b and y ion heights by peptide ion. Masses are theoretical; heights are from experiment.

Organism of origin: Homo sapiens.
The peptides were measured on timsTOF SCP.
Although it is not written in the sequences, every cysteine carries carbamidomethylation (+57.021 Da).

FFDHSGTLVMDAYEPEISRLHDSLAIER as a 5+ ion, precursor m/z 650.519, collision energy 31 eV
```text
417.246(29) "y3"
453.211(25) "b8^2"
488.283(49) "y4"
601.367(44) "y5"
648.855(62) "y11^2"
688.399(42) "y6"
705.397(99) "y12^2"
792.331(28) "b7"
803.426(30) "y7"
818.444(100) "y14^2"
882.966(59) "y15^2"
905.415(40) "b8"
964.497(51) "y16^2"
1000.016(49) "y17^2"
1004.484(39) "b9"
1057.529(35) "y18^2"
```

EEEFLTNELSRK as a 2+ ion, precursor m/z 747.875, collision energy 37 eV
```text
259.092(42) "b2"
388.135(35) "b3"
390.246(49) "y3"
503.330(20) "y4"
746.416(44) "y6"
749.335(100) "b6"
847.463(25) "y7"
960.547(15) "y8"
1192.537(32) "b10"
```

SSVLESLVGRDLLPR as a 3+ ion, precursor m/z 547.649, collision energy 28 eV
```text
272.172(79) "y2"
274.140(33) "b3"
463.283(89) "y8^2"
498.340(51) "y4"
519.825(62) "y9^2"
563.341(59) "y10^2"
613.367(43) "y5"
627.862(81) "y11^2"
628.846(51) "b12^2"
684.404(42) "y12^2"
685.388(82) "b13^2"
716.383(52) "b7"
733.914(97) "b14^2"
733.938(100) "y13^2"
777.454(29) "y14^2"
```

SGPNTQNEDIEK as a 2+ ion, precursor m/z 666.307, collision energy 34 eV
```text
242.114(4) "b3"
276.155(35) "y2"
356.156(40) "b4"
389.239(56) "y3"
457.204(69) "b5"
504.266(37) "y4"
585.263(47) "b6"
633.309(44) "y5"
699.306(36) "b7"
747.352(100) "y6"
828.348(24) "b8"
875.411(55) "y7"
943.375(8) "b9"
976.458(47) "y8"
1056.459(30) "b10"
1090.501(32) "y9"
1185.502(10) "b11"
1187.554(16) "y10"
```

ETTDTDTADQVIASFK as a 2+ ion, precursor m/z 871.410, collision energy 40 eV
```text
294.181(74) "y2"
332.145(5) "b3"
381.213(100) "y3"
447.172(56) "b4"
452.250(71) "y4"
548.220(43) "b5"
565.334(80) "y5"
663.247(25) "b6"
664.403(43) "y6"
764.294(54) "b7"
792.461(18) "y7"
835.332(27) "b8"
907.488(37) "y8"
950.359(42) "b9"
978.525(37) "y9"
1078.417(45) "b10"
1079.573(52) "y10"
1177.485(33) "b11"
1194.600(15) "y11"
1290.570(31) "b12"
1295.648(13) "y12"
1410.675(24) "y13"
```

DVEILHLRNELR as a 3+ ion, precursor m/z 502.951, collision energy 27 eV
```text
288.203(98) "y2"
344.145(77) "b3"
457.229(51) "b4"
531.289(85) "y4"
570.313(72) "b5"
582.354(46) "y9^2"
646.875(100) "y10^2"
```

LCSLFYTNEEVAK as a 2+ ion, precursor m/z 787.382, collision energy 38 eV
```text
274.122(88) "b2"
361.154(100) "b3"
446.261(51) "y4"
474.238(33) "b4"
575.304(41) "y5"
621.307(75) "b5"
689.346(61) "y6"
790.394(44) "y7"
885.417(21) "b7"
953.457(39) "y8"
1100.526(29) "y9"
1300.642(37) "y11"
```

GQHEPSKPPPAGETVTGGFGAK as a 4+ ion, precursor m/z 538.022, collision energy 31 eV
```text
275.124(56) "b5^2"
275.171(26) "y3"
319.169(99) "y7^2"
323.146(52) "b3"
382.688(75) "b7^2"
422.240(66) "y4"
431.214(73) "b8^2"
452.189(57) "b4"
479.261(32) "y5"
479.741(55) "b9^2"
512.259(39) "y11^2"
528.267(61) "b10^2"
536.283(87) "y6"
549.242(39) "b5"
563.786(19) "b11^2"
592.296(58) "b12^2"
637.330(100) "y7"
644.830(88) "y14^2"
656.818(39) "b13^2"
693.357(66) "y15^2"
707.341(61) "b14^2"
736.399(46) "y8"
764.369(74) "b7"
835.910(54) "b17^2"
837.446(30) "y9"
861.421(34) "b8"
1023.511(43) "y11"
```

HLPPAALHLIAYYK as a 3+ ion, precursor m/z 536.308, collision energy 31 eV
```text
251.150(48) "b2"
310.176(34) "y2"
350.711(67) "b7^2"
419.240(54) "b8^2"
454.255(70) "y7^2"
473.239(5) "y3"
475.782(66) "b9^2"
510.797(60) "y8^2"
516.293(5) "b5"
532.324(59) "b10^2"
544.277(26) "y4"
567.843(48) "b11^2"
587.330(100) "b6"
630.361(70) "y11^2"
657.361(37) "y5"
678.887(46) "y12^2"
700.414(52) "b7"
770.445(19) "y6"
907.504(39) "y7"
1259.715(24) "y11"
```

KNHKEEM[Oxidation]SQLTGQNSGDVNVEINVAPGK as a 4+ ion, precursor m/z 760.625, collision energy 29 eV
```text
301.187(35) "y3"
372.224(39) "y4"
463.769(66) "y9^2"
471.293(39) "y5"
520.790(61) "y10^2"
585.336(100) "y6"
671.825(46) "b11^2"
698.420(59) "y7"
756.886(63) "y15^2"
821.386(74) "b14^2"
827.462(36) "y8"
913.420(4) "b7"
926.531(30) "y9"
950.926(40) "b17^2"
1000.461(62) "b18^2"
1040.573(4) "y10"
1057.482(36) "b19^2"
1107.016(19) "b20^2"
```

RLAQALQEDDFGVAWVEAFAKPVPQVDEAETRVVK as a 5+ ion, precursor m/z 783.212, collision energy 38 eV
```text
270.666(38) "b5^2"
341.230(62) "b3"
391.238(62) "b7^2"
455.759(100) "b8^2"
469.288(52) "b4"
513.272(67) "b9^2"
540.325(69) "b5"
602.398(37) "y5"
653.409(60) "b6"
685.867(65) "y12^2"
731.441(79) "y6"
781.468(51) "b7"
783.928(65) "y14^2"
802.478(42) "y7"
847.975(61) "y15^2"
931.521(54) "y8"
957.028(40) "y17^2"
992.547(77) "y18^2"
1025.537(56) "b9"
1057.068(75) "y19^2"
1106.602(54) "y20^2"
1140.564(66) "b10"
1199.642(54) "y21^2"
1370.727(31) "y12"
```

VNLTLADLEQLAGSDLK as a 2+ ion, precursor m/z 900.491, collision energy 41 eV
```text
327.203(87) "b3"
428.250(61) "b4"
519.277(47) "y5"
541.334(72) "b5"
590.314(100) "y6"
612.372(63) "b6"
703.398(50) "y7"
727.398(92) "b7"
831.457(47) "y8"
960.500(44) "y9"
1259.648(8) "y12"
1372.732(55) "y13"
```

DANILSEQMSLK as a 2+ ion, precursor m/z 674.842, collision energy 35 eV
```text
301.114(37) "b3"
347.229(52) "y3"
414.198(91) "b4"
478.269(64) "y4"
527.282(92) "b5"
606.328(100) "y5"
735.371(76) "y6"
822.403(74) "y7"
935.487(71) "y8"
```